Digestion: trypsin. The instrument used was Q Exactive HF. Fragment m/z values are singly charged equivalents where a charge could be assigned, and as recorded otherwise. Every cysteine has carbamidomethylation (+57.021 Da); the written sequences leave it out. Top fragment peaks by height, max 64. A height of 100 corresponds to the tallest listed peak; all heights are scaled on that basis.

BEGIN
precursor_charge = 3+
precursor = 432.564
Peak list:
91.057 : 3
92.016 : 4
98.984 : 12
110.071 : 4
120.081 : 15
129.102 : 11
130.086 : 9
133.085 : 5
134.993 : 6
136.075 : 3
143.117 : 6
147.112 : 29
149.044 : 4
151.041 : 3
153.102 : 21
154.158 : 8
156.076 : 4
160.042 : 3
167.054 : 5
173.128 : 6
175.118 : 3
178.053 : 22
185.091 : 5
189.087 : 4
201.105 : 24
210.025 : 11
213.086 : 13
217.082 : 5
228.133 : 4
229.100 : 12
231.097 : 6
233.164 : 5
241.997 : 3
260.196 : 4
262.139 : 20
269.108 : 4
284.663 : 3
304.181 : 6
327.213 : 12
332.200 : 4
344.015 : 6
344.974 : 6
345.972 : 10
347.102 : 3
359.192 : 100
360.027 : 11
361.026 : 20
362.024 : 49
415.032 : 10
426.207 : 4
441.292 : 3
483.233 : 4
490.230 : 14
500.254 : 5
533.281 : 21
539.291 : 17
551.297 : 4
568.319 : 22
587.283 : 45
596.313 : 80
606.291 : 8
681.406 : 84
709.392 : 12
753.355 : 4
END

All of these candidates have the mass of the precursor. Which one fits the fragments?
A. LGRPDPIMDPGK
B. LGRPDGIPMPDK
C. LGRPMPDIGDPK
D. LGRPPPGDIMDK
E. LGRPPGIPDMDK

B
Matched b and y ions: 3 for A, 9 for B, 3 for C, 3 for D and 3 for E.

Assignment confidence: 99%
Identified fragments:
147.11  y1
262.14  y2
359.19  y3
490.23  y4
587.28  y5
327.21  b3
539.29  b5
596.31  b6
709.39  b7
129.10  y1-H2O
130.09  y1-NH3
153.10  b2-H2O
143.12  a2
568.32  a6
681.41  a7
185.09  int PD-CO
201.11  int PM-CO
213.09  int PD
229.10  int PM
426.21  int GRPD